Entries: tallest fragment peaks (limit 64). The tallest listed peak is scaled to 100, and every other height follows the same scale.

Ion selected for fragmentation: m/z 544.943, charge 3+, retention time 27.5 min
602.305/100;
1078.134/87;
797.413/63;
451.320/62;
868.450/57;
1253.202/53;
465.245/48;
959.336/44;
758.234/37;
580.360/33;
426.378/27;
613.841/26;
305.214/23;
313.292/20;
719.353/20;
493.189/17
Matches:
1) [TMTpro]-C[Carbamidomethyl]HYAGC[Carbamidomethyl]EK[TMTpro] 0.99
Modifications: a TMTpro tag on the N-terminus, carbamidomethylation on C1, carbamidomethylation on C6 and a TMTpro tag on K8
Molecular formula: C57[13C]14H111N15[15N]4O20S2
Calculated mass: 1631.8045 Da
Share of listed intensity explained: 54%
Species: Homo sapiens
Neutral mass: 1631.807 Da
Residues whose order the peaks leave open: G5-C6
Peak annotations: 451.320 = y1, 580.360 = y2, 797.413 = y4, 868.450 = y5, 465.245 = b1, 602.305 = b2, 305.214 = cleaved tag

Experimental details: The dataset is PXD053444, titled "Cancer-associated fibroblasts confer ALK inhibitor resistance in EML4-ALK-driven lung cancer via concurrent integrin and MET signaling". The biological material was derived from Homo sapiens. The study asks how cancer-associated fibroblasts make EML4-ALK-driven non-small cell lung cancer cells resistant to ALK kinase inhibitors. Cell-type-specific labelling with amino acid precursors (CTAP) was combined with TMTpro 16-plex expression proteomics to compare cancer cells in monoculture and in coculture with fibroblasts, treated with vehicle (DMSO) or an ALK inhibitor, with 4 replicates each. All runs here are high-pH fractions of one multiplexed pool. Sample details: run type: fraction series; extract: whole proteome (no phospho-enrichment); tmt channels: vehicle (DMSO) or ALK inhibitor (AL1), monoculture or coculture with fibroblasts, 4 replicates each; fraction: 13. Proteins were cut into peptides with trypsin. Analysis was carried out on Q Exactive.